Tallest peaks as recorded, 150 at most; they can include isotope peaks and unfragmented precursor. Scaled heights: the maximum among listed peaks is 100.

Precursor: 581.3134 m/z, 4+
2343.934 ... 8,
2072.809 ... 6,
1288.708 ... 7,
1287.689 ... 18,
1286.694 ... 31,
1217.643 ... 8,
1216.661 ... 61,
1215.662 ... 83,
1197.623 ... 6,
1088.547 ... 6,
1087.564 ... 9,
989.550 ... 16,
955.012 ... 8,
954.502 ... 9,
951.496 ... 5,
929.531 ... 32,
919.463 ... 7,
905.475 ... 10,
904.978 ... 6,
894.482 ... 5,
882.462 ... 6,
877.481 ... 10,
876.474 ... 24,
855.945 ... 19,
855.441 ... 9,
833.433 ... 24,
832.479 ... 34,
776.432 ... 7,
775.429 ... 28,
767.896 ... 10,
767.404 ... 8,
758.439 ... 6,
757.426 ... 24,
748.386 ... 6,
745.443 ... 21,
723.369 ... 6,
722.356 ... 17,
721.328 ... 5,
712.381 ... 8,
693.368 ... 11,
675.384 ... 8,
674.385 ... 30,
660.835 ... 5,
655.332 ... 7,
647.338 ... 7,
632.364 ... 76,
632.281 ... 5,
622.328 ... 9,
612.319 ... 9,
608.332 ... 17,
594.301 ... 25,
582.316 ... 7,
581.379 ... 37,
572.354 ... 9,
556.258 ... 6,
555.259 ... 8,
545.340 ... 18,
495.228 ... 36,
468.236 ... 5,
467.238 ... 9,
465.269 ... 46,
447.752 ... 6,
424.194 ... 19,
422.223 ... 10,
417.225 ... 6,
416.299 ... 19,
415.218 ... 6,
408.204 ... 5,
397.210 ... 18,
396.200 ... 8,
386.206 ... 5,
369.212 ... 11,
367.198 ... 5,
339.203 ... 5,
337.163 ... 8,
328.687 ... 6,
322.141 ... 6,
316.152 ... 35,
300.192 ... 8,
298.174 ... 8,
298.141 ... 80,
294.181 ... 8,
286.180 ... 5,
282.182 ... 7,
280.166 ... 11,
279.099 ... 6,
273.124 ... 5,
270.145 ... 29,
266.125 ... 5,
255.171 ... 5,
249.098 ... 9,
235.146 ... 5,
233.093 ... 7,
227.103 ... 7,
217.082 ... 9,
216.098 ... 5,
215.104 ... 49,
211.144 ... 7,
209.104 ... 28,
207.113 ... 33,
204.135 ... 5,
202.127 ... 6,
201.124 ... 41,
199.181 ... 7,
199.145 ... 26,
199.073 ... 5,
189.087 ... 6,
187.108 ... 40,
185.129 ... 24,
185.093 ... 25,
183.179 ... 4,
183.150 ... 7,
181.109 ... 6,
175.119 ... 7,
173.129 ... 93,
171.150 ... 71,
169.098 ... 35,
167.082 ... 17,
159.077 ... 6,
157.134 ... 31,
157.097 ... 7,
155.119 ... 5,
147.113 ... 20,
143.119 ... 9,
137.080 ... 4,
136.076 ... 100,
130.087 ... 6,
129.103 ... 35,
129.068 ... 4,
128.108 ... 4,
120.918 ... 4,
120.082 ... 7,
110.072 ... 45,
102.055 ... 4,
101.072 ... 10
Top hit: VDTVVVSAQHAPEITTEELRK (confidence 99%)
Matched intensity: 41%; Bond coverage: 15 of 20; Taxon: Neurospora crassa; Precursor neutral mass: 2321.224 Da; Residues whose order the peaks leave open: V1-D2, S7-Q9, P12-E13, L19-R20
Assigned peaks: 147.11: y1, 416.30: y3, 545.34: y4, 674.39: y5, 775.43: y6, 876.47: y7, 989.55: y8, 1215.66: y10, 608.33: y10++, 1286.69: y11, 712.38: y12++, 855.44: y15++, 904.98: y16++, 954.50: y17++, 215.10: b2, 316.15: b3, 415.22: b4, 1088.55: b20++, 129.10: y1-H2O, 130.09: y1-NH3, 328.69: y5-H2O++, 757.43: y6-H2O, 1197.62: y10-H2O, 767.40: y13-H2O++, 767.90: y13-NH3++, 298.14: b3-H2O, 397.21: b4-H2O, 882.46: b9-NH3, 594.30: b12-NH3++, 187.11: a2, 282.18: int TVV-H2O, 300.19: int TVV, 337.16: int AQH, 386.21: int VSAQ, 424.19: int SAQH, 101.07: Q immonium, 102.06: E immonium, 110.07: H immonium, 675.38: y5 M+1, 776.43: y6 M+1, 855.95: y15++ M+1, 877.48: y7 M+1, 905.48: y16++ M+1, 955.01: y17++ M+1, 1216.66: y10 M+1, 1287.69: y11 M+1

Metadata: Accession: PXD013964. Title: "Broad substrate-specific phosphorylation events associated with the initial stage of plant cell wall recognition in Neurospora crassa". The sample is from Neurospora crassa. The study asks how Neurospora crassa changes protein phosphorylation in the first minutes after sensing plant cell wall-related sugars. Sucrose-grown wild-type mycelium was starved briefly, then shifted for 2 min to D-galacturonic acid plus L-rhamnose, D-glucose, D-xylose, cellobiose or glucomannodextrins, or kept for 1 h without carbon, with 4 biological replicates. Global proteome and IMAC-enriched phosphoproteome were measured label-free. Conditions of this sample: strain: FGSC 2489; genotype: wild type; medium: Vogel's salts, pre-grown on 2% sucrose; treatment: D-xylose; dose: 2 mM; time: 2 minute. enzyme=trypsin. Mass spectrometer: Q Exactive.